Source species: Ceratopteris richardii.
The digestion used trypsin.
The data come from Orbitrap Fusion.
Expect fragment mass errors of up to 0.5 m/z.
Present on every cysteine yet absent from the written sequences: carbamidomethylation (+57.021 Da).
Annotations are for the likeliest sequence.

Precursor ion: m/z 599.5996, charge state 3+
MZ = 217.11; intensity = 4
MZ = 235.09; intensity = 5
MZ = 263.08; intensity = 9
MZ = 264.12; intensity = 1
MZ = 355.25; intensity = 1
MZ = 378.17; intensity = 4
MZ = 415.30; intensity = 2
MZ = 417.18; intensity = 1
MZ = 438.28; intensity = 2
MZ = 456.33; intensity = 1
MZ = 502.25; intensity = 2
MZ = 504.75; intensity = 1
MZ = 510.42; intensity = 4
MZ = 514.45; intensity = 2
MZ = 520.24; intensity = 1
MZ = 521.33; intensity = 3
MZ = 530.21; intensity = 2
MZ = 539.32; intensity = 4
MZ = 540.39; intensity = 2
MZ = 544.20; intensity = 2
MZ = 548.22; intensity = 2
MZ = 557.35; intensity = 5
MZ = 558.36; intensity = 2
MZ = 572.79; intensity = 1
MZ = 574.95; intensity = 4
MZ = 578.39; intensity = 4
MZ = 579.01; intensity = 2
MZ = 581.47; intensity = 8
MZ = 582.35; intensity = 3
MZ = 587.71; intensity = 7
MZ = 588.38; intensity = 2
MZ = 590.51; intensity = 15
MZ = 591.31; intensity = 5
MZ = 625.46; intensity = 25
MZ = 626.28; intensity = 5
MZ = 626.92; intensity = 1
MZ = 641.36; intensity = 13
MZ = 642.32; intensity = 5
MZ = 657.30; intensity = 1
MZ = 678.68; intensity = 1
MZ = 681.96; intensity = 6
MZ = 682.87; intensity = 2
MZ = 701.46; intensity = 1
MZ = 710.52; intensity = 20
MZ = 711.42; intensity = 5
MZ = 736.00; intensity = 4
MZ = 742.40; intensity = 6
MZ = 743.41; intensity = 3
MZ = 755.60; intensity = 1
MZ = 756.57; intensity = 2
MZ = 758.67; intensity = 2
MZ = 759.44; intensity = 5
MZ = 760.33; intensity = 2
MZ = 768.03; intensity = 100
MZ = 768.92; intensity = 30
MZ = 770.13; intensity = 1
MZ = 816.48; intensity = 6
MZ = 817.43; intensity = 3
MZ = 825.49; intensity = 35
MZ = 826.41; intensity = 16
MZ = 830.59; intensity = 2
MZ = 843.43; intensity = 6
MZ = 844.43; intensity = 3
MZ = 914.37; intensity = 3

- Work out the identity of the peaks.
  510.42 → y8++
574.95 → y9++
625.46 → y10++
681.96 → y11++
710.52 → y12++
768.03 → y13++
825.49 → y14++
263.08 → b2
378.17 → b3
548.22 → b5
235.09 → a2

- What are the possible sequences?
  FDDGLTESQM[Oxidation]LEHMK (99%)

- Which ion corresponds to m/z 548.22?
  It is b5 at m/z 548.22: the first 5 residues (FDDGL), charge 1+.

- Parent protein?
  Glycine cleavage system P protein (KP509_33G048300, A0A8T2QQG9), residues 118 to 132.

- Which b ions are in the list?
  b2, b3 and b5.